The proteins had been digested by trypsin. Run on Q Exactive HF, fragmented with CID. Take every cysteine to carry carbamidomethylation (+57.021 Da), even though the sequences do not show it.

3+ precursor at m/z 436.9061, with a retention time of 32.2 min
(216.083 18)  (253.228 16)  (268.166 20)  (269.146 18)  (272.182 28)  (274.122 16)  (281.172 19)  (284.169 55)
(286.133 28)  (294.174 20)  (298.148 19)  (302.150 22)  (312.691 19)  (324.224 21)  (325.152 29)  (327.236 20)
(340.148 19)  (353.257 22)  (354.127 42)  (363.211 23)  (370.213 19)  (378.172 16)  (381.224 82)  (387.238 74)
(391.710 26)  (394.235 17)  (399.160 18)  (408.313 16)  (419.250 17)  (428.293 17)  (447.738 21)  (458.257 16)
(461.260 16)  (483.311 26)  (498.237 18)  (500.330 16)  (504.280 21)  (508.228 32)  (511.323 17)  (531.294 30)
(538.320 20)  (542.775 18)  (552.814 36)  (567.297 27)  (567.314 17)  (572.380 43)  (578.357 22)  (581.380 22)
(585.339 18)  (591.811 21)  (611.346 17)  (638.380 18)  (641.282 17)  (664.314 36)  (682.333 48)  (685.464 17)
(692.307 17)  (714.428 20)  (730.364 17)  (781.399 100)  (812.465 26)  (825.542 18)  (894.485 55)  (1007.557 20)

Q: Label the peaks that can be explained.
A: {"268.166": "GPL internal", "284.169": "y2", "302.150": "b3", "363.211": "y3-H2O", "381.224": "y3", "447.738": "y7(2+)", "498.237": "VDWP internal", "504.280": "y8(2+)", "538.320": "PLIVD internal", "552.814": "y9(2+)", "567.297": "y4", "664.314": "y5-H2O", "682.333": "y5", "781.399": "y6", "894.485": "y7", "1007.557": "y8"}

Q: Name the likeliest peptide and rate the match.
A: {"FGPLIVDWPHK": "99%"}

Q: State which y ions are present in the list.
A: y2, y3, y4, y5, y6, y7, y8 and y9.

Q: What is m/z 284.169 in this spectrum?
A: For m/z 284.169, the assignment is y2: the last 2 residues (HK), charge 1+.

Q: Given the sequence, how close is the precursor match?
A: Error -4.7 ppm vs. calculated m/z 436.9082.

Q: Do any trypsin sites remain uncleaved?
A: No, none.